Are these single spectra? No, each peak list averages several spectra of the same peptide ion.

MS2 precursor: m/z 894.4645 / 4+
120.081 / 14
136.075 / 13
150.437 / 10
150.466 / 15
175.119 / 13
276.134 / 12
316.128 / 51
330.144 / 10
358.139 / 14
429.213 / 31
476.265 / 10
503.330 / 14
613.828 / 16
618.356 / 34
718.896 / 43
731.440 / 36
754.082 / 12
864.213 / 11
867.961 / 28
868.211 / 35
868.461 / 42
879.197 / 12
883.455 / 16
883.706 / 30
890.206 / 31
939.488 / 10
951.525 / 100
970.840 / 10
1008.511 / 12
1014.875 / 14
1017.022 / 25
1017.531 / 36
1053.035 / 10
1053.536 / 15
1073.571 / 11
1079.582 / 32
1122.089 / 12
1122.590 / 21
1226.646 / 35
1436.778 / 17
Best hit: [Acetyl]-WELLQQM[Oxidation]NVDTRPINLEPIFQGYIDSLKR
Estimated probability: 0.90
Modifications: acetylation on the N-terminus and oxidation on M7; Elemental formula: C161H252N42O48S; Theoretical neutral mass: 3573.8290 Da; Matched intensity: 50%; Order not shown by the fragments: W1-E2, L3-D10, T11-E17, P18-I19, G22-Y23, S26-K28
Matched peaks: 120.081: F immonium; 136.075: Y immonium; 175.119: y1; 276.134: int(FQ); 330.144: a2; 358.139: b2; 476.265: y8^2+; 503.330: y4; 613.828: y10^2+; 618.356: y5; 718.896: y12^2+; 731.440: y6; 754.082: y19^3+; 890.206: p-NH3^4+; 951.525: y8; 1079.582: y9; 1226.646: y10; 1436.778: y12

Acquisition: The material is from Homo sapiens. The fragmentation method was HCD.